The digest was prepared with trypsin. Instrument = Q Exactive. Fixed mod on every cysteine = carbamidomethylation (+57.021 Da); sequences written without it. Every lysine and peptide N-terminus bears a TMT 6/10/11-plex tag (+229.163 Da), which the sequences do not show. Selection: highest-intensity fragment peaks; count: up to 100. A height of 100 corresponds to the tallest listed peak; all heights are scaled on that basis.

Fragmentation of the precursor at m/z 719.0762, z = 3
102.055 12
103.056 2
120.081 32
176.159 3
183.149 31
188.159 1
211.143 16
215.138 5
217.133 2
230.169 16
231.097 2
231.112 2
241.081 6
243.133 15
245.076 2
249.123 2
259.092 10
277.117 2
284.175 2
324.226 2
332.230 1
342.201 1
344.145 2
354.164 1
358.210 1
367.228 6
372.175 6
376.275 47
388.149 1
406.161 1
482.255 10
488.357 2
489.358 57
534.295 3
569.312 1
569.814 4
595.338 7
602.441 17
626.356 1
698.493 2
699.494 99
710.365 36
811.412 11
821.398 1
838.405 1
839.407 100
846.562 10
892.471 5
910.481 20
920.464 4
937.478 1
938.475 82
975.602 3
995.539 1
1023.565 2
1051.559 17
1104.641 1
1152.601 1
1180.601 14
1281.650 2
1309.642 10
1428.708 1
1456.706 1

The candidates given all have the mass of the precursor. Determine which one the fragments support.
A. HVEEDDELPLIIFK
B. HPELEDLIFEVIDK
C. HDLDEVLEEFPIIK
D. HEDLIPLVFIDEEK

The answer is C.

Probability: 99%
Peak identities: 102.06 E immonium, 120.08 F immonium, 183.15 internal PI-CO, 211.14 internal PI, 215.14 internal LE-CO, 230.17 tag ion, 231.10 internal EE-CO, 241.08 internal EE-H2O, 243.13 internal LE, 245.08 internal DE, 249.12 internal EF-CO, 259.09 internal EE, 277.12 internal EF, 324.23 internal PII, 342.20 internal EVL, 344.15 internal DLD, 354.16 internal LEE-H2O, 358.21 internal FPI, 367.23 b1, 372.18 internal LEE, 376.28 y1, 388.15 internal EEF-H2O, 406.16 internal EEF, 482.26 b2, 489.36 y2, 595.34 b3, 602.44 y3, 699.49 y4, 710.37 b4, 811.41 a5, 821.40 b5-H2O, 839.41 b5, 846.56 y5, 910.48 a6, 920.46 b6-H2O, 938.48 b6, 975.60 y6, 1023.57 a7, 1051.56 b7, 1104.64 y7, 1152.60 a8, 1180.60 b8, 1281.65 a9, 1309.64 b9, 1428.71 a10, 1456.71 b10